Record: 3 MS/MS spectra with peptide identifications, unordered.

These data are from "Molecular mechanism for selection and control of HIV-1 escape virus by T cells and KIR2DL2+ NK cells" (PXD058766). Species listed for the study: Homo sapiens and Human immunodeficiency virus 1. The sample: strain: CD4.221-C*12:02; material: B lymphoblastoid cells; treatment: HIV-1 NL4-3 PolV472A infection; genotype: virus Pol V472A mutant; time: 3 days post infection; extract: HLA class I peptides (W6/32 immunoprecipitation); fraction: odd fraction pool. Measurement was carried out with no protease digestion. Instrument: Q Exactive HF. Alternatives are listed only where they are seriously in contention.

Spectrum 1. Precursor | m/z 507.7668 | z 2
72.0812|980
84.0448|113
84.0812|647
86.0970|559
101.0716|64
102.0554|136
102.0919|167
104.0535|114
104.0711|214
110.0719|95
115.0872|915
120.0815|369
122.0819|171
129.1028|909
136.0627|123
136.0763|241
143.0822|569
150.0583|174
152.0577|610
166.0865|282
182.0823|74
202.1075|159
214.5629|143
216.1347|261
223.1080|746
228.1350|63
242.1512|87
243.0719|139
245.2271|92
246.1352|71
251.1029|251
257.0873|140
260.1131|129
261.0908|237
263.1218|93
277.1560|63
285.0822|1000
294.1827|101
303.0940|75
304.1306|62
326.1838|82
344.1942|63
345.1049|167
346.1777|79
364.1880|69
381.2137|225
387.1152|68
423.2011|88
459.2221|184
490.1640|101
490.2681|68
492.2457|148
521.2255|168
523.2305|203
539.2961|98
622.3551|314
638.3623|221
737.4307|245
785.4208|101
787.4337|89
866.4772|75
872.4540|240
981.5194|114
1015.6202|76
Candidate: AASYIQSKF
Posterior probability: 0.99
Elemental formula: C47H71N11O14 | Explained intensity: 36% | Organism: Homo sapiens | Observed mass: 1013.519 Da
Peaks accounted for: y1 at 166.0865, y2 at 294.1827, y3 at 381.2137, y5 at 622.3551, y6 at 785.4208, y7 at 872.4540, b2 at 143.0822, y2-NH3 at 277.1560, y3-NH3 at 364.1880, y4-NH3 at 492.2457, y4-H2O^2 at 246.1352, a2 at 115.0872, internal QSK-H2O at 326.1838, internal QSK at 344.1942, imm. Q-NH3 at 84.0448, imm. K-NH3 at 84.0812, imm. L/I at 86.0970, imm. Q at 101.0716, imm. F at 120.0815, imm. Y at 136.0763

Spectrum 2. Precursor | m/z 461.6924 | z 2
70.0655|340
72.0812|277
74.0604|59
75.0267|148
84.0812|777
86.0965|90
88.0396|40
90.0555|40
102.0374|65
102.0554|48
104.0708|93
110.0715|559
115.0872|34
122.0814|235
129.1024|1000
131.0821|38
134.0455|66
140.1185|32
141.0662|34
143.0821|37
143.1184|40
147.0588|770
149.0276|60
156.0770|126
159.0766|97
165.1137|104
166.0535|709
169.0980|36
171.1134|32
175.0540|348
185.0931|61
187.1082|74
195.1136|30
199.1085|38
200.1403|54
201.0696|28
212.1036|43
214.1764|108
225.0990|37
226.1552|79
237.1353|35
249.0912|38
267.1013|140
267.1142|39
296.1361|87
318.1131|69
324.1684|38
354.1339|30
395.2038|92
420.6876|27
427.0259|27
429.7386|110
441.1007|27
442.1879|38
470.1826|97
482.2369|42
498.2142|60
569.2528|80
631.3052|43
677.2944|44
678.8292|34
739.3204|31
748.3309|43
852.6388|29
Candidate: ACASHVSTM(+15.99)
Posterior probability: 0.99
Elemental formula: C35H59N11O14S2 | Explained intensity: 43% | Organism: Homo sapiens | Observed mass: 921.370 Da
Peaks accounted for: y1 at 166.0535, y2 at 267.1013, y3 at 354.1339, y6 at 677.2944, y7 at 748.3309, b2 at 175.0540, b5 at 470.1826, b6 at 569.2528, y1-CH4SO at 102.0554, y2-H2O at 249.0912, b8-H2O at 739.3204, a2 at 147.0588, a5 at 442.1879, internal ASH at 296.1361, internal SHV at 324.1684, internal ASHV at 395.2038, imm. V at 72.0812, imm. T at 74.0604, imm. H at 110.0715

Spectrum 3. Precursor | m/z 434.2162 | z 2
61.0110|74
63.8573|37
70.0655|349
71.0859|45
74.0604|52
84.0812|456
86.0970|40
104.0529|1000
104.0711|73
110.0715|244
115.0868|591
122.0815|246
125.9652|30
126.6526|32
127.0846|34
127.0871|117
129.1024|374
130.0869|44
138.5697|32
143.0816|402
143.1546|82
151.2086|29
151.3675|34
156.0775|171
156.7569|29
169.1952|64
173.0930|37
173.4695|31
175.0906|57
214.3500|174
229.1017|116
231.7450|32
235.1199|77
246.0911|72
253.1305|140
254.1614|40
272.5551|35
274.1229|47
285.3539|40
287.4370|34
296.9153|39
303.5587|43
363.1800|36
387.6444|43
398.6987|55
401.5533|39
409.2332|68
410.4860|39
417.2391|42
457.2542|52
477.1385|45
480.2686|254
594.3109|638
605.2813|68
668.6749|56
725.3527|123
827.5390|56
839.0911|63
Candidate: AAMNARPH
Posterior probability: 0.99
Elemental formula: C35H58N14O10S | Explained intensity: 58% | Observed mass: 866.418 Da
Peaks accounted for: y1 at 156.0775, y2 at 253.1305, y3 at 409.2332, y4 at 480.2686, y5 at 594.3109, y6 at 725.3527, y6^2 at 363.1800, y7^2 at 398.6987, b2 at 143.0816, b3 at 274.1229, y2-H2O at 235.1199, a2 at 115.0868, internal MN at 246.0911, internal RP at 254.1614, imm. P at 70.0655, imm. M at 104.0529, imm. H at 110.0715